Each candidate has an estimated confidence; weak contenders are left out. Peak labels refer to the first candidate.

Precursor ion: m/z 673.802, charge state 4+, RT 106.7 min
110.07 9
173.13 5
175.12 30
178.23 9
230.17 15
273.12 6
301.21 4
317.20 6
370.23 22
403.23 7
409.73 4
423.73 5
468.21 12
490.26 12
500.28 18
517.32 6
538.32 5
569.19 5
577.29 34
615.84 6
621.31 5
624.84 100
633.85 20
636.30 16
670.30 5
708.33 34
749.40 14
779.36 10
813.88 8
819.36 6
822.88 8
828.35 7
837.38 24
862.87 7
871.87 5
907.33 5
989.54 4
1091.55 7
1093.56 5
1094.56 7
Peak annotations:
110.07  immonium H
175.12  y1
230.17  whole tag
273.12  y2-17
301.21  b1
370.23  b2-98
403.23  y3
468.21  b2
490.26  y4
538.32  b4-98
577.29  y5
621.31  b11-98^2
636.30  b4
670.30  b11^2
708.33  y6
779.36  b15-98^2
819.36  y7-18
822.88  b16-98^2
828.35  b15^2
837.38  y7
862.87  b16-18^2
871.87  b16^2
989.54  b9-98
Rank 1: (+229.16)-AS(+79.97)PALGSGHHDGSGDSLEMSSLDR
Conf.: confident
Modifications: a TMT 6/10/11-plex tag on the N-terminus and phosphorylation on S2
Theoretical neutral mass: 2691.1799 Da
Matched intensity: 56%
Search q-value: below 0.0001
Measured neutral mass: 2691.179 Da
Order not shown by the fragments: P3-A4, L5-D11, G12-D15, L22-D23

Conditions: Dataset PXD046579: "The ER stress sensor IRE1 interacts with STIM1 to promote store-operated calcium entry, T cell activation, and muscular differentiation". Sampled organism(s): Mus musculus. Sample details: strain: mouse embryonic fibroblasts; material: cells; medium: 25 mM glucose medium; extract: Fe-NTA phosphopeptide enrichment; mixed genotypes: IRE1 knockout and IRE1 knockout with IRE1-HA re-expression. Peptides were generated by digestion with trypsin. Note that the data were acquired on Orbitrap Fusion Lumos with HCD fragmentation.